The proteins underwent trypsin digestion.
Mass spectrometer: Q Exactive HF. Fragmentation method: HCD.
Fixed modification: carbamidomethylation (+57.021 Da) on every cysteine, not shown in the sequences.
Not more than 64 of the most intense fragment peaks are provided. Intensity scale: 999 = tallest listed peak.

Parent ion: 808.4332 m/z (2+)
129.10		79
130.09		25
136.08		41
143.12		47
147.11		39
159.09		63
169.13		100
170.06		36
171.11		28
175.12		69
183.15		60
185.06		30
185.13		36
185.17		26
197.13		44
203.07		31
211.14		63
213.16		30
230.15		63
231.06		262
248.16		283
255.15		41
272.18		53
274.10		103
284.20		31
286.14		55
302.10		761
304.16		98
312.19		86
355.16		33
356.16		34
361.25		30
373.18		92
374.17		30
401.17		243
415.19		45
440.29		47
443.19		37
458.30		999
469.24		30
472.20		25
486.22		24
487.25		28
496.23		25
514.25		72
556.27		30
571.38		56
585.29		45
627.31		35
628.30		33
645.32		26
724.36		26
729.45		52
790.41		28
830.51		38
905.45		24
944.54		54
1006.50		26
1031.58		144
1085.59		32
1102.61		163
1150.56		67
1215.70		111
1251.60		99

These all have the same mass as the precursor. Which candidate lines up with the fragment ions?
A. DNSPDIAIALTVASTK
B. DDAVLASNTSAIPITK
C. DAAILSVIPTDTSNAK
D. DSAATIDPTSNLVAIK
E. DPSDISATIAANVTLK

It's B: DDAVLASNTSAIPITK.

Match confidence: firm, 99%
Matched peaks:
147.11  y(1)
248.16  y(2)
361.25  y(3)
458.30  y(4)
571.38  y(5)
729.45  y(7)
830.51  y(8)
944.54  y(9)
1031.58  y(10)
1102.61  y(11)
1215.70  y(12)
231.06  b(2)
302.10  b(3)
401.17  b(4)
514.25  b(5)
585.29  b(6)
129.10  y(1)-H2O
130.09  y(1)-NH3
230.15  y(2)-H2O
440.29  y(4)-H2O
1085.59  y(11)-NH3
203.07  a(2)
274.10  a(3)
143.12  internal AV-CO
171.11  internal AV
183.15  internal IP-CO
185.13  internal LA
185.17  internal VL-CO
211.14  internal IP
213.16  internal VL
284.20  internal AVL
286.14  internal DAV
312.19  internal PIT